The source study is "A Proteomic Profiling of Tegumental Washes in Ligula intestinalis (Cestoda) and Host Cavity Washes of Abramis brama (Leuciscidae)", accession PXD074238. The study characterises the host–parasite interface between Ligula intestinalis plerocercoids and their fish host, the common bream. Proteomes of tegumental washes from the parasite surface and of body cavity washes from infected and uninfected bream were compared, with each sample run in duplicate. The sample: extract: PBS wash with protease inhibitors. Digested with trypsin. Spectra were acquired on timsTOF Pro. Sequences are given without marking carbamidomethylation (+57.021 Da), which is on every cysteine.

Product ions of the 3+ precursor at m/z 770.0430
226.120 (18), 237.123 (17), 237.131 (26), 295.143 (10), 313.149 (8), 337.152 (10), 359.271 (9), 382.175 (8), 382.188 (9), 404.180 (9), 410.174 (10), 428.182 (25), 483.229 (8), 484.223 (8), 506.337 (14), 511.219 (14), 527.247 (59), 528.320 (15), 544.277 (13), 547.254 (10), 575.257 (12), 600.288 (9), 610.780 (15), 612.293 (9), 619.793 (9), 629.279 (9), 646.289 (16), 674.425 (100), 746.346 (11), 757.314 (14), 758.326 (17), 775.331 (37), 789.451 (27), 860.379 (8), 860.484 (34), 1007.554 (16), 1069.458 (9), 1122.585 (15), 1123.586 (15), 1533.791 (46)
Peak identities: 359.271: y3, 506.337: y4, 674.425: y6, 789.451: y7, 860.484: y8, 1007.554: y9, 1122.585: y10, 1533.791: y14, 428.182: b3, 575.257: b4, 646.289: b5, 775.331: b6, 410.174: b3-H2O, 757.314: b6-H2O, 1069.458: b9-H2O, 237.123: a2, 547.254: a4, 226.120: internal PQ, 295.143: internal PQS-H2O, 313.149: internal PQS, 382.175: internal YFA, 511.219: internal YFAE, 527.247: internal PQSVD, 528.320: internal PAFLV, 1123.586: y10 13C
Candidate: TYYFAEPQSVDFADPAFLVK (0.99)
Mods: none; Elemental formula: C111H154N22O32; Calculated monoisotopic mass: 2307.1100 Da; Precursor mass error: -1.2 ppm; Matched intensity: 77%; Order taken from the database: T1-Y3, P7-V10, P15-A16, L18-K20